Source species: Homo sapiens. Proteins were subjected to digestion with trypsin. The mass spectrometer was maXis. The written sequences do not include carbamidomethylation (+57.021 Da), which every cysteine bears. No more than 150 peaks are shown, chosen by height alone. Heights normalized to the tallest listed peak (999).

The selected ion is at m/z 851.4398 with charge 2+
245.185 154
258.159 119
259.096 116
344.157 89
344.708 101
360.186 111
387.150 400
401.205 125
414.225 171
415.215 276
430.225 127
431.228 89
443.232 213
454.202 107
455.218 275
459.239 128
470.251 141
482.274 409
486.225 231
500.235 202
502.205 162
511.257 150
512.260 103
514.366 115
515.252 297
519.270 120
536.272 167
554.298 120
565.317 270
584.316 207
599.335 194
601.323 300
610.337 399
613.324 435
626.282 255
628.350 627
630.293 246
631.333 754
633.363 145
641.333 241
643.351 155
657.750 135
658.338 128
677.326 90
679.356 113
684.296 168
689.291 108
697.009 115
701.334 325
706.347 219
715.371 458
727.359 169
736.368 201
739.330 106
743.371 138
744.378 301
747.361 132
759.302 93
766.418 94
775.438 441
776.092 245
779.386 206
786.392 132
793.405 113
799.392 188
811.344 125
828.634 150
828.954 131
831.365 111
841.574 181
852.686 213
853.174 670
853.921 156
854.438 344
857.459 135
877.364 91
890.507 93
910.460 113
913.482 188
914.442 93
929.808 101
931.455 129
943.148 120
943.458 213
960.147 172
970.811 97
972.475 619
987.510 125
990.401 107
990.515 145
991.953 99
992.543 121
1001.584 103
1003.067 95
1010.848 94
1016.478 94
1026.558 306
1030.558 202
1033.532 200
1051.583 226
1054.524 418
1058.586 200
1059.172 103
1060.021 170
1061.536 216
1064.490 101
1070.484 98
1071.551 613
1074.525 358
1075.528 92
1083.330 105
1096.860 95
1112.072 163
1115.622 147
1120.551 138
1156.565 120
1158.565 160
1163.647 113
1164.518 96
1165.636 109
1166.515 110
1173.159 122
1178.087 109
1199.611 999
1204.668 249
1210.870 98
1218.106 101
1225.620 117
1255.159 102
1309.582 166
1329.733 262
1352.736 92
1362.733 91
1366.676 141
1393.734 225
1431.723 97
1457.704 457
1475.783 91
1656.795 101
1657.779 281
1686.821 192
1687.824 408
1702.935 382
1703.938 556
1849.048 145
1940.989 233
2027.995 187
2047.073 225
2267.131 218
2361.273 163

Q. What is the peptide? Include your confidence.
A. WVQTLSEQVQEELL
Estimated probability: 0.99
Close rivals: -

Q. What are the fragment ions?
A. y(2) at 245.185 | a(2) at 258.159 | int. QEE at 387.150 | int. VQEE at 486.225 | int. QEEL at 500.235 | b(4) at 515.252 | b(5)-H2O at 610.337 | y(5)-H2O at 613.324 | b(5) at 628.350 | y(5) at 631.333 | b(6) at 715.371 | b(8) at 972.475 | y(8) at 987.510 | b(9)-NH3 at 1054.524 | b(9) at 1071.551 | y(9) at 1074.525 | y(9) isotope at 1075.528 | b(10) at 1199.611 | b(12) at 1457.704

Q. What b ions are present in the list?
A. b4, b5, b6, b8, b9, b10 and b12.

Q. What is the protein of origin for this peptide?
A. Apolipoprotein E (APOE, P02649), residues 57 to 70.